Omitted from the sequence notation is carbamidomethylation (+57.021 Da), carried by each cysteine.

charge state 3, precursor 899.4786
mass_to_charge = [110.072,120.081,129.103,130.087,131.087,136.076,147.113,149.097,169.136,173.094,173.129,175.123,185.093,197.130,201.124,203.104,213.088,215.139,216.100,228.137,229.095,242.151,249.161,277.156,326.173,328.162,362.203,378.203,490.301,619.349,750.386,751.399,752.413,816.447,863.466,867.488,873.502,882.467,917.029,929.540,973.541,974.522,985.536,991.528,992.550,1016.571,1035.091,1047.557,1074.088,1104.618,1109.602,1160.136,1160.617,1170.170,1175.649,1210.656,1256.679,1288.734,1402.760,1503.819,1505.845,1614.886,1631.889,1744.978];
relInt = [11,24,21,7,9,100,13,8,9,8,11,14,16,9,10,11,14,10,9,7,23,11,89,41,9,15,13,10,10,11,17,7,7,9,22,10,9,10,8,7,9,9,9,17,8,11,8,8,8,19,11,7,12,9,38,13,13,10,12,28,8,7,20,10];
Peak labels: 147.113 is y1 +K, 362.203 is y3 +SQ, 490.301 is y4 +K, 619.349 is y5 +E, 750.386 is y6 +M, 863.466 is y7 +L, 991.528 is y8 +Q, 1104.618 is y9 +L, 1175.649 is y10 +A, 1288.734 is y11 +I, 1402.760 is y12 +N, 1503.819 is y13 +T, 752.413 is y13++, 1631.889 is y14 +Q, 816.447 is y14++, 1744.978 is y15 +L, 929.540 is y16++ +L, 1016.571 is y18++ +SS, 1074.088 is y19++ +D, 1109.602 is y20++ +A, 1160.136 is y21++ +T, 1210.656 is y22++ +T, 277.156 is b2 +YL, 378.203 is b3 +T, 129.103 is y1-H2O, 130.087 is y1-NH3, 173.094 is y3-NH3++, 974.522 is y8-NH3, 1614.886 is y14-NH3, 1047.557 is b10-H2O, 249.161 is a2, 173.129 is SL-CO internal, 185.093 is TT-H2O internal, 197.130 is LT-H2O internal, 201.124 is SL internal, 203.104 is TT internal, 215.139 is LT internal, 216.100 is TN internal, 228.137 is NI internal, 242.151 is LQ internal, 136.076 is Imm-Y
ID: YLTTADSSLLQTNIALQLMEKSQK 99%
Chemical formula: C117H198N30O40S | Intensity explained: 73% | Bond coverage: 20 of 23 | Taxon: Homo sapiens | Measured neutral mass: 2695.414 Da

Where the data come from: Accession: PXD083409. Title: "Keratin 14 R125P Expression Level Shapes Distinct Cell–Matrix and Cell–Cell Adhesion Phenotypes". Taxon: Homo sapiens. Sample conditions: material: integrin adhesion complexes from keratinocytes; time: 72 h culture; extract: DTBP-crosslinked integrin adhesion complex isolation, in-gel trypsin digestion. Protein cleavage by trypsin. Mass spectrometer: Q Exactive HF.